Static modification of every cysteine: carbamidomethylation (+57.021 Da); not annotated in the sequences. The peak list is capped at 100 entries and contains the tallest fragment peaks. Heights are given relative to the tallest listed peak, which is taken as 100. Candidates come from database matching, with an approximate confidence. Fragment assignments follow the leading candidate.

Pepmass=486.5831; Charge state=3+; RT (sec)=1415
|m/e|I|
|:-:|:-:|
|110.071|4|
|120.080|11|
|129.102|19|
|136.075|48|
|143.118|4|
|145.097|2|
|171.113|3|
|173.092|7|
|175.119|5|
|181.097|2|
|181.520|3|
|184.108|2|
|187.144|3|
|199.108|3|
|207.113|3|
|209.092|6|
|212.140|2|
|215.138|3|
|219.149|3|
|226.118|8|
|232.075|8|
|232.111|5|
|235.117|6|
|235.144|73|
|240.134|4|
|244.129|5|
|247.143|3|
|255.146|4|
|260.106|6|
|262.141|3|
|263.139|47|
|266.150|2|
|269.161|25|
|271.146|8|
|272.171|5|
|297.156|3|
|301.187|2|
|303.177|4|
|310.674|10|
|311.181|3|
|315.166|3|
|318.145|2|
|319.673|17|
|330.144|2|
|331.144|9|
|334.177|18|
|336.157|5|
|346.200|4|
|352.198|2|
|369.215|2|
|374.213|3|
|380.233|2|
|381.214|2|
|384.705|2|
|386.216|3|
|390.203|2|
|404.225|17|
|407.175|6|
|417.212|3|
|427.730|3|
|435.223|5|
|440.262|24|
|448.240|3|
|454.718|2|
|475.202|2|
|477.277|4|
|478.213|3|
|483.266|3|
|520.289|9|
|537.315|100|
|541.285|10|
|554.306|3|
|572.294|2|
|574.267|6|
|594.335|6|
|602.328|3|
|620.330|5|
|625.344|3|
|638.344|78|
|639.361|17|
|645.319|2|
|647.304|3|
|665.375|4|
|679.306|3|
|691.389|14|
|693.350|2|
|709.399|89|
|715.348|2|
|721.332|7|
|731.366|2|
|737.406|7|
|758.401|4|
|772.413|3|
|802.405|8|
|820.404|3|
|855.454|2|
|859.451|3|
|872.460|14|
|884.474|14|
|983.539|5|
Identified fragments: y1 +R (175.119), y3 +AG (303.177), y4 +T (404.225), y5 +H (541.285), y5^2 (271.146), y6^2 +P (319.673), y7 +V (737.406), y8 +F (884.474), y9 +V (983.539), y10^2 +C (572.294), y12^3 +KA (448.240), b2 +DK (244.129), b3 +A (315.166), b4 +C (475.202), b5 +V (574.267), b6 +F (721.332), b7 +V (820.404), y4-H2O (386.216), y5-H2O^2 (262.141), y6-H2O (620.330), y9-H2O^2 (483.266), b2-H2O (226.118), b3-H2O (297.156), internal ACV (331.144), internal CVF (407.175), internal ACVF (478.213), imm. H (110.071), imm. F (120.080)
Top candidate: DKACVFVPHTAGR
Chance of being right: 99%
Mods: only the fixed ones; Monoisotopic mass: 1456.7245 Da; Precursor mass error: +2.0 ppm; Share of listed intensity explained: 18%; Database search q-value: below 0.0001; Organism: Toxoplasma gondii; Stretches of unproven order: A11-G12

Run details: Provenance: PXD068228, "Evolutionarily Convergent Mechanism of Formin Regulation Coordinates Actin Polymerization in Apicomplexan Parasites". The sample was prepared from Toxoplasma gondii ME49. Experimental condition: strain: ME49; extract: in-gel tryptic digest. Proteolytic enzyme: trypsin. Mass spectrometer used: Orbitrap Eclipse.